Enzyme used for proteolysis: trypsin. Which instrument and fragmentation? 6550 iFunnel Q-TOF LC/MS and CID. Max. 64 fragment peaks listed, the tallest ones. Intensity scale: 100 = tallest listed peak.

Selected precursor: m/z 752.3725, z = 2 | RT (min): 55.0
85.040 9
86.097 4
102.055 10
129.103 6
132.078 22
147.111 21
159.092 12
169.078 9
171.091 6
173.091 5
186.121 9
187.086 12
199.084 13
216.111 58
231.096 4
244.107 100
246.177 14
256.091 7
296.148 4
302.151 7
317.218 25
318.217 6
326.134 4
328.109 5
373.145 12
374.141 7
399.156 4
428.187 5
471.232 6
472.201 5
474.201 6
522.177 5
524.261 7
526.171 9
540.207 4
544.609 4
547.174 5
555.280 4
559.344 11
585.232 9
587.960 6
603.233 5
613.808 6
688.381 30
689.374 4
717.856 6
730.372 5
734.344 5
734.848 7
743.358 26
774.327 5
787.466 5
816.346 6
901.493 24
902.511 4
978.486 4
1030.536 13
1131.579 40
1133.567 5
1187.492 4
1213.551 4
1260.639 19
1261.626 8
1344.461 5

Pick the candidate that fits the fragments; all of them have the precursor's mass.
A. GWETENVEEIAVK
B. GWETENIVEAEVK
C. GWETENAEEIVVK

GWETENVEEIAVK, option A.

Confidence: 99%
Fragment ions:
* 86.097 = immonium L/I
* 102.055 = immonium E
* 129.103 = y1-18
* 147.111 = y1
* 159.092 = immonium W
* 216.111 = a2
* 231.096 = ET internal
* 244.107 = b2
* 246.177 = y2
* 317.218 = y3
* 373.145 = b3
* 472.201 = ENVE internal
* 474.201 = b4
* 559.344 = y5
* 585.232 = b5-18
* 603.233 = b5
* 688.381 = y6
* 743.358 = precursor-18^2
* 787.466 = y7
* 816.346 = b7
* 901.493 = y8
* 1030.536 = y9
* 1131.579 = y10
* 1187.492 = b10
* 1260.639 = y11